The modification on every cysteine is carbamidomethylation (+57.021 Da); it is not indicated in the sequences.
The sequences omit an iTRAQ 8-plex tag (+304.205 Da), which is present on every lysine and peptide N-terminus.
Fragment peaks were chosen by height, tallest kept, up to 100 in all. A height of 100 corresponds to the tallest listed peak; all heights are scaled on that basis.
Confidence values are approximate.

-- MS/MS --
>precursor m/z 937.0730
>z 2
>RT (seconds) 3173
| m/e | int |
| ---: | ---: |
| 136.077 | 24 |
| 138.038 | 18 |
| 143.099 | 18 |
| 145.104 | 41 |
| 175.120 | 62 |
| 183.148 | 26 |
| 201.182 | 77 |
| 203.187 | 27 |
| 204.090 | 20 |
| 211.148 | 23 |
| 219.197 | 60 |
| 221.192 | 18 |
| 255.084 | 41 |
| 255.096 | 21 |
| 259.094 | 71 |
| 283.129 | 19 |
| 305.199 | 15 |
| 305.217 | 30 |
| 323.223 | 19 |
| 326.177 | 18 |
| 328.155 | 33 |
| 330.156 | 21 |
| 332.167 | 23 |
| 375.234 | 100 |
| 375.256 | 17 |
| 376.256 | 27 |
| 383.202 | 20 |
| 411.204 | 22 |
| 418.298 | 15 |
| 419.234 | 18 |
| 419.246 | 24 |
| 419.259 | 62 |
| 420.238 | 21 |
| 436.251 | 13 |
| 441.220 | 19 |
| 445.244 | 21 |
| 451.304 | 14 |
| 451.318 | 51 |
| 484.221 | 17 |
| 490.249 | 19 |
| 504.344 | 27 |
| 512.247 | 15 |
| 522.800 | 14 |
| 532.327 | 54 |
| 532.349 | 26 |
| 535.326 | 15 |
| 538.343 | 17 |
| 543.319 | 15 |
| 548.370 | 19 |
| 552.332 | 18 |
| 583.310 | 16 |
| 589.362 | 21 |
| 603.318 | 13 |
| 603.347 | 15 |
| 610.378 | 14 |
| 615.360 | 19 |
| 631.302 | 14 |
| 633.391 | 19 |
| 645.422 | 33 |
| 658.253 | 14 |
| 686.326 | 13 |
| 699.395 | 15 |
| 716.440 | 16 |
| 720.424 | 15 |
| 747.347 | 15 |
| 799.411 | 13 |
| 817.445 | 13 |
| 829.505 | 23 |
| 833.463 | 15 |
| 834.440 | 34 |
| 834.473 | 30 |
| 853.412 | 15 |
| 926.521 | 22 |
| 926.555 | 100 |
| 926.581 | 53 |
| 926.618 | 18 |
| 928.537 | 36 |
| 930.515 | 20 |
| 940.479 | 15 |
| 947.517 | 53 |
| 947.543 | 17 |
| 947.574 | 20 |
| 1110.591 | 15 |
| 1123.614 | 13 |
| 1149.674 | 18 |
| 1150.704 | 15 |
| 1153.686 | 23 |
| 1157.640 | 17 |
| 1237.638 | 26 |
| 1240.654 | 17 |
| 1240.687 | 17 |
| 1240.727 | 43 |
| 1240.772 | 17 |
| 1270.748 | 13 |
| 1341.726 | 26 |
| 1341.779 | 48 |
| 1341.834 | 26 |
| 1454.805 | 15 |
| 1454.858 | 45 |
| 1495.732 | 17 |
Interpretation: NLTSNIPLILDSLR
Est. probability: 0.99
Chemical formula: C76[13C]7H145N22[15N]O25; Mass error: +17.5 ppm; Matched intensity: 30%; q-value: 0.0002
Identified fragments:
y3+	375.234
y8+	926.555
b1+	419.259
y1+	175.120
y12+	1341.779
y13+	1454.858
y11+	1240.727
precursor-NH3++	928.537
b5+	834.473
a2+	504.344
b2+	532.349
y10+	1153.686
y7+	829.505
b6-NH3+	930.515
b3+	633.391
b6+	947.543
y6+	716.440
b4+	720.424
y6-NH3+	699.395
y5+	603.347
b5-NH3+	817.445
b9+	1270.748

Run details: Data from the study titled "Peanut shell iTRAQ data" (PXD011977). The sample under study is from Arachis hypogaea. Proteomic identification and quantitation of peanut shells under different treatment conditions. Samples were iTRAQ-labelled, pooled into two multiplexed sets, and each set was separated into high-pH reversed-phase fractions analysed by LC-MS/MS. Sample details: run type: fraction series; material: shell; extract: high-pH reversed-phase peptide fraction; itraq channels: mixed treatment conditions. Protease: trypsin. Mass spectrometer used: TripleTOF 5600.